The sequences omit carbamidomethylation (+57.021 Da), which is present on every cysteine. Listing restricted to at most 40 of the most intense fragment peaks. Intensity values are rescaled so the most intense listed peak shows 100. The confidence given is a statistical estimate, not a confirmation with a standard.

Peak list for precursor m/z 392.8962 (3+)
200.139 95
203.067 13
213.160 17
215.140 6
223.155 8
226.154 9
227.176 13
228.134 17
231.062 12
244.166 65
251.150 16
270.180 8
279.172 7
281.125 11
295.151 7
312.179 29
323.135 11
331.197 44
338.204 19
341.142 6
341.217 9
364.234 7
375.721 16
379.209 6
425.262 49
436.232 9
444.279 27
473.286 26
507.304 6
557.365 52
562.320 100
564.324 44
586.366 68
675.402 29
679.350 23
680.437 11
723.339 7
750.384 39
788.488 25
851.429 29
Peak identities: b2 at 213.160 | y4 at 507.304 | y5 at 564.324 | y6 at 679.350 | y7 at 750.384 | y8 at 851.429
Match: LVITADGGFRK
Match confidence: 0.99
Other possibilities: none in contention
Modifications: none
Chemical formula: C53H89N15O15
Explained intensity: 16%
Bonds covered: 6 of 10
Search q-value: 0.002
Precursor neutral mass: 1175.667 Da

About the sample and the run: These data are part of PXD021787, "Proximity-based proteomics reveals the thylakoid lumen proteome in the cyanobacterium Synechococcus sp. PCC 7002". Species in the dataset: Synechococcus sp. and Picosynechococcus sp. PCC 7002. Sample conditions: strain: PCC 7002; material: cells; medium: A+ medium, 37 °C, continuous light; treatment: biotin-phenol 2.5 mM 30 min then H2O2 10 mM 1 min (APEX2 labelling); extract: streptavidin enrichment of biotinylated proteins, on-bead trypsin digest. The proteins had been digested by trypsin. The experiment used Q Exactive HF-X as its mass spectrometer. Fragment peaks have been charge-reduced to 1+ wherever their charge could be determined.